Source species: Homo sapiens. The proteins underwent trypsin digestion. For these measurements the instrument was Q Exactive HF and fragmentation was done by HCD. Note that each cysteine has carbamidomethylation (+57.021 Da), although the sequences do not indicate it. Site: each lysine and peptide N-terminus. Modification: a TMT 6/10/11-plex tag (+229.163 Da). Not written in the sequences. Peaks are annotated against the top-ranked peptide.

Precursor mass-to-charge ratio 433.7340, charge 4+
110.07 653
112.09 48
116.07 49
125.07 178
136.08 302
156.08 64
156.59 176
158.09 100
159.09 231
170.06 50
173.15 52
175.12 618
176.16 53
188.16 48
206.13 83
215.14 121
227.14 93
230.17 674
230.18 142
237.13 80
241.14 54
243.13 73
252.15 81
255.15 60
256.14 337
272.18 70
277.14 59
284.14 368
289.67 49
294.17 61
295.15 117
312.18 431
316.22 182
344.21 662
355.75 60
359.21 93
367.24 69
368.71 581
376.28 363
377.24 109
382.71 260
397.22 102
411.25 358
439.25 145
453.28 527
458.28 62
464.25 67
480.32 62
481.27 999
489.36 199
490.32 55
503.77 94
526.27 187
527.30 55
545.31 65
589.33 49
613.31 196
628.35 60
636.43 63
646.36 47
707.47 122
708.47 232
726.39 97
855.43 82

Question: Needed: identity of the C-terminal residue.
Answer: R = arginine.

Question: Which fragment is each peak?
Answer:
175.12 → y1 +R
312.18 → y2 +H
156.59 → y2²⁺
411.25 → y3 +V
206.13 → y3²⁺
526.27 → y4 +D
613.31 → y5 +S
726.39 → y6 +L
855.43 → y7 +E
344.21 → b1 +N
481.27 → b2 +H
241.14 → b2²⁺
289.67 → b3²⁺ +P
382.71 → b4²⁺ +W
439.25 → b5²⁺ +L
503.77 → b6²⁺ +E
158.09 → y1-NH3
294.17 → y2-H2O
295.15 → y2-NH3
464.25 → b2-NH3
316.22 → a1
453.28 → a2
215.14 → LE-CO internal
237.13 → VH internal
243.13 → LE internal
256.14 → PW-CO internal
284.14 → PW internal
397.22 → PWL internal
110.07 → H immonium
112.09 → R-NH3 immonium
159.09 → W immonium
230.17 → tag ion

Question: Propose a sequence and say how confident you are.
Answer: {"NHPWLELSDVHR": "99%"}

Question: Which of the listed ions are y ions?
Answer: y1, y2, y3, y4, y5, y6 and y7.

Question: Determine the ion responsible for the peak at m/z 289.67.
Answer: At m/z 289.67 the ion is b3²⁺, which denotes the first 3 residues (NHP), charge 2+.